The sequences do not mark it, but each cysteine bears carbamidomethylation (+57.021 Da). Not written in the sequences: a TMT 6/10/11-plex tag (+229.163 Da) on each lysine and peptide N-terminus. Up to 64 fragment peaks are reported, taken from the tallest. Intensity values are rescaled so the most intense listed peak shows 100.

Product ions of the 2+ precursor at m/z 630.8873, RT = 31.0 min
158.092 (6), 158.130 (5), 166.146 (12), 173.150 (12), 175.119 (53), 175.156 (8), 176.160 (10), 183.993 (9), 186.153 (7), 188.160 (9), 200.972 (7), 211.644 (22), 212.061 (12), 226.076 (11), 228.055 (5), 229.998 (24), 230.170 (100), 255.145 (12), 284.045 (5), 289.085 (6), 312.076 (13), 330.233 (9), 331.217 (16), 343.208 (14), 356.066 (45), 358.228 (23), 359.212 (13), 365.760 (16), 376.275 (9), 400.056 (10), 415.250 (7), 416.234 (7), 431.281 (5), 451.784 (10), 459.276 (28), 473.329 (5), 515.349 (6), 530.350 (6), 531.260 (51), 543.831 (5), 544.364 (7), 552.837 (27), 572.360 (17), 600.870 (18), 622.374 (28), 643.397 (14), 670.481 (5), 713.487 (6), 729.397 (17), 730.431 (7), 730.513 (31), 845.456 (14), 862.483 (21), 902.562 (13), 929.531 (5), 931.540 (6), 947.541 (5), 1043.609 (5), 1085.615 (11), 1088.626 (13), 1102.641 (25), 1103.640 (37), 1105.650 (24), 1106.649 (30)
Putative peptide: EGDVVKR
How sure: 95%
Precursor error: -0.2 ppm; Backbone bonds with an ion: 5 of 6; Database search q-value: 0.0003; Protein's organism: Mus musculus; Order taken from the database: none
Assigned peaks:
| m/z | ion |
|---|---|
| 175.119 | y(1) |
| 730.513 | y(4) |
| 365.760 | y(4)^2 |
| 902.562 | y(6) |
| 451.784 | y(6)^2 |
| 359.212 | b(1) |
| 416.234 | b(2) |
| 531.260 | b(3) |
| 729.397 | b(5) |
| 543.831 | b(6)^2 |
| 158.092 | y(1)-NH3 |
| 515.349 | y(2)-NH3 |
| 713.487 | y(4)-NH3 |
| 331.217 | a(1) |
| 622.374 | parent-NH3^2 |
| 230.170 | tag ion |

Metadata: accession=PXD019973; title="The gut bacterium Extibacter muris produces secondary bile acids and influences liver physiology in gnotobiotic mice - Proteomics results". Taxonomy: Mus musculus. The sample: material: liver. The digesting enzyme was trypsin. Data acquired on Q Exactive HF.